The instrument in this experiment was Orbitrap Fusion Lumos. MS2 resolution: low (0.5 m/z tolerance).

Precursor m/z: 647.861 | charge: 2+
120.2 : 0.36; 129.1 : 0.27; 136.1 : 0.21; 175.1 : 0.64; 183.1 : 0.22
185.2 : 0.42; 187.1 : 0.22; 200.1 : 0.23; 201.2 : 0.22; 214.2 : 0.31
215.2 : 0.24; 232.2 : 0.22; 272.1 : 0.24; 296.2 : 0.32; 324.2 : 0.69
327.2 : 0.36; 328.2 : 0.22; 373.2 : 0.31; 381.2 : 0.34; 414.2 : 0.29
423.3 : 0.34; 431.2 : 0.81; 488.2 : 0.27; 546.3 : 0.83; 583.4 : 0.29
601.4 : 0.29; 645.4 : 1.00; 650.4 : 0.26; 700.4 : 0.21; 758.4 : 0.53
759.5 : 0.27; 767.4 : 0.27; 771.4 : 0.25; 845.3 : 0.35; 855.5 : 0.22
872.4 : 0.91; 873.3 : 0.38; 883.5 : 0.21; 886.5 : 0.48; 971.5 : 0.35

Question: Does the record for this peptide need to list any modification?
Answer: Yes. Modification(s): ammonia loss on the N-terminus.

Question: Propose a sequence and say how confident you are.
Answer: (-17.03)-QVIVNLVDQAGR (confident, 99%)

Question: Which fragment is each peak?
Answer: y_1 (175.1), a_2 (183.1), y_2-H2O (214.2), y_2 (232.2), a_3 (296.2), b_3 (324.2), y_4-NH3 (414.2), b_4 (423.3), y_4 (431.2), y_5 (546.3), y_11-H2O 2+ (583.4), y_6 (645.4), b_6 (650.4), y_7 (758.4), y_7 13C (759.5), y_8-NH3 (855.5), y_8 (872.4), y_8 13C (873.3), y_9 (971.5)

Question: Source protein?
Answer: Phosphatidylinositide phosphatase SAC2 (Inpp5f, Q8CDA1), residues 372 to 383.

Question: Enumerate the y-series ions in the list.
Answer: y1, y2, y4, y5, y6, y7, y8 and y9.

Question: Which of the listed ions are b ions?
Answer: b3, b4 and b6.

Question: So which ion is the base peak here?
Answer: m/z 645.4 is labelled y_6, which refers to the last 6 residues (VDQAGR), charge 1+.